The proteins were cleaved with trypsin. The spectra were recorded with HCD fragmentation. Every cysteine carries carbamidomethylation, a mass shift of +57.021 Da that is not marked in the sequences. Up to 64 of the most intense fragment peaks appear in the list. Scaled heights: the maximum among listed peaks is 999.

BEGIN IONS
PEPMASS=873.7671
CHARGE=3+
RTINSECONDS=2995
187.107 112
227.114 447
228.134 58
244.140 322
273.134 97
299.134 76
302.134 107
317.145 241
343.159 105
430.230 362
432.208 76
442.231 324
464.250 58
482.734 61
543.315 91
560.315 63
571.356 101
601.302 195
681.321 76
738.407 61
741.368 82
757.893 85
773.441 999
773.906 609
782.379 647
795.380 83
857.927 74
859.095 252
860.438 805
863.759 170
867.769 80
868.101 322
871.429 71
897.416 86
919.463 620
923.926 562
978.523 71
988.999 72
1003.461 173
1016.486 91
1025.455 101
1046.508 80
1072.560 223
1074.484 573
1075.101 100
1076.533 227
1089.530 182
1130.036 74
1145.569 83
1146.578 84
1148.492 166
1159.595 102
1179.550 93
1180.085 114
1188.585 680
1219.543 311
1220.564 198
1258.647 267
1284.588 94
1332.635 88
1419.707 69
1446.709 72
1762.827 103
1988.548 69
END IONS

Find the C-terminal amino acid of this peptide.
R, that is, arginine.

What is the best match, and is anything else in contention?
SRPTPQDYEMRVSPSDTTPLVSR (99%)

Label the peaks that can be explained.
187.107  int VS
227.114  b2-NH3
244.140  b2
571.356  y5
681.321  b11(2+)
773.441  y7
782.379  b7
867.769  prec-H2O(3+)
868.101  prec-NH3(3+)
919.463  y16(2+)
923.926  b16(2+)
1072.560  y10
1074.484  b9
1089.530  y19(2+)
1130.036  b20(2+)
1159.595  y11
1179.550  b21(2+)
1180.085  y21-NH3(2+)
1188.585  y21(2+)
1258.647  y12

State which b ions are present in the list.
b2, b7, b9, b11, b16, b20 and b21.

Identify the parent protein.
Chromodomain-helicase-DNA-binding protein 8 (CHD8, Q9HCK8), residues 2034 to 2056.